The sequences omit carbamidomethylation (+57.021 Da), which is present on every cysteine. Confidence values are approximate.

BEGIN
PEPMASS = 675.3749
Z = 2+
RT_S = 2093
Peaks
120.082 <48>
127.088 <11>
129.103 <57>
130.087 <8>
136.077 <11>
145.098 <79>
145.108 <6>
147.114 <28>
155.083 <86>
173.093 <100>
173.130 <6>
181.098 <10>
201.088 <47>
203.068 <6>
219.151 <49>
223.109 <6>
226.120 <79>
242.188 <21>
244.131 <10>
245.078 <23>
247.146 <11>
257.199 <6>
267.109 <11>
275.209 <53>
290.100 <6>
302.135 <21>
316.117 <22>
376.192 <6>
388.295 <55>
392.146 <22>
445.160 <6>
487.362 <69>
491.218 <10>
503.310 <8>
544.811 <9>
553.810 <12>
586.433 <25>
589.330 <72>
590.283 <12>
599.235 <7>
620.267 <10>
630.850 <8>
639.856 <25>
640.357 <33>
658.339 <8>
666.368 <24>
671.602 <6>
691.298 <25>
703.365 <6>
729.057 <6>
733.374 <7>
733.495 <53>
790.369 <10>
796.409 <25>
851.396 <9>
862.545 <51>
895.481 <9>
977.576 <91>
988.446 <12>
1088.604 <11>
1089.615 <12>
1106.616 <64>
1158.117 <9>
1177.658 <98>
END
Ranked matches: {"ATAEN[Deamidated]EFVVLKK": 0.99}
Modifications: deamidation on N5 | Formula: C61H100N14O20 | Theoretical neutral mass: 1348.7238 Da | Error: +8.5 ppm | Bond coverage: 11 of 11 | Species: Homo sapiens | Observed mass: 1348.735 Da
Fragment annotation: 147.114 (y1+); 275.209 (y2+); 388.295 (y3+); 487.362 (y4+); 586.433 (y5+); 733.495 (y6+); 862.545 (y7+); 977.576 (y8+); 1106.616 (y9+); 553.810 (y9++); 1177.658 (y10+); 589.330 (y10++); 639.856 (y11++); 173.093 (b2+); 244.131 (b3+); 129.103 (y1-H2O+); 130.087 (y1-NH3+); 257.199 (y2-H2O+); 1088.604 (y9-H2O+); 544.811 (y9-H2O++); 630.850 (y11-H2O++); 155.083 (b2-H2O+); 226.120 (b3-H2O+); 599.235 (b6-H2O+); 145.098 (a2+); 666.368 (precursor-H2O++); 201.088 (AE internal); 219.151 (FV-CO internal); 242.188 (LK internal); 245.078 (EN[Deamidated] internal); 247.146 (FV internal); 302.135 (TAE internal); 316.117 (AEN[Deamidated] internal); 392.146 (N[Deamidated]EF internal); 445.160 (AEN[Deamidated]E internal); 491.218 (N[Deamidated]EFV internal); 120.082 (immonium F); 640.357 (y11++ isotope); 1089.615 (y9-H2O+ isotope)

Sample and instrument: Sample species: Homo sapiens. The proteins were cleaved with trypsin. Ions fragmented via HCD.